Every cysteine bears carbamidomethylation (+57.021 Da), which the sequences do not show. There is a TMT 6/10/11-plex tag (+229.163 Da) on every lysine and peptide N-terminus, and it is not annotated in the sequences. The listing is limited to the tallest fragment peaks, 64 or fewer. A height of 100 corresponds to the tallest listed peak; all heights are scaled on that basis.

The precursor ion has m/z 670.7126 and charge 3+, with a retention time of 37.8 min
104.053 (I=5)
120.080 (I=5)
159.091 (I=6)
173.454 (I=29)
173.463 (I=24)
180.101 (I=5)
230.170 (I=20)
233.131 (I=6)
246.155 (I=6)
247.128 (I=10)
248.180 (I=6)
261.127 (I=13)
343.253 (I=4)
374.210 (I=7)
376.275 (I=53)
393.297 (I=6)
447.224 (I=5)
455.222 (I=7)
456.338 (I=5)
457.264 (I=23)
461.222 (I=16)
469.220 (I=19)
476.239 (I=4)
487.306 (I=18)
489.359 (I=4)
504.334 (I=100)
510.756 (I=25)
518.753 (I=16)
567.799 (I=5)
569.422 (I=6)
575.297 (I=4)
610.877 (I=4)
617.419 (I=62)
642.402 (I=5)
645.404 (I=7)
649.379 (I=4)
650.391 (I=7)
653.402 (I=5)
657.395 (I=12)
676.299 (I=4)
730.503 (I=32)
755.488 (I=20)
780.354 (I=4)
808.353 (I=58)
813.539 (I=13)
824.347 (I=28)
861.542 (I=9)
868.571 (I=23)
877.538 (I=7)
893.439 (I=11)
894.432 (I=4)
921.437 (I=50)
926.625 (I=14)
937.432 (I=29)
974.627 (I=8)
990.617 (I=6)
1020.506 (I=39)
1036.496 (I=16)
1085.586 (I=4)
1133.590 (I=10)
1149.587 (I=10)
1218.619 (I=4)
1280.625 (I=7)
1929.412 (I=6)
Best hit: MDMSNIVLM(+15.99)LIQK, probability 90% or MDM(+15.99)SNIVLMLIQK, probability 5%
Modified residues: oxidation on M9 | Chemical formula: C82[13C]8H158N18[15N]2O24S3 | Theoretical neutral mass: 2009.1129 Da | Precursor error: +1.5 ppm | Explained intensity: 56% | Residues whose order the peaks leave open: M1-D2, M3-N5
Identified fragments for the first candidate:
  104.053 imm(M)
  230.170 tag ion
  233.131 internal-LM(+15.99)-CO
  261.127 internal-LM(+15.99)
  374.210 internal-LM(+15.99)L
  376.275 y1+
  476.239 b2+
  487.306 y2-NH3+
  504.334 y2+
  617.419 y3+
  649.379 parent-CH4SO+++
  676.299 b4-H2O+
  730.503 y4+
  780.354 a5+
  808.353 b5+
  813.539 y5-CH4SO+
  877.538 y5+
  893.439 a6+
  921.437 b6+
  926.625 y6-CH4SO+
  990.617 y6+
  1020.506 b7+
  1133.590 b8+
  1280.625 b9+

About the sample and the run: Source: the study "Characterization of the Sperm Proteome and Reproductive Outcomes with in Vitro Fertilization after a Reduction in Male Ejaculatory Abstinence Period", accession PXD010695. The sample material stems from Homo sapiens. Sample conditions: material: sperm from semen; clinical group: normal. The proteins were cleaved with trypsin. Instrument used: Orbitrap Fusion. Fragmentation used: HCD.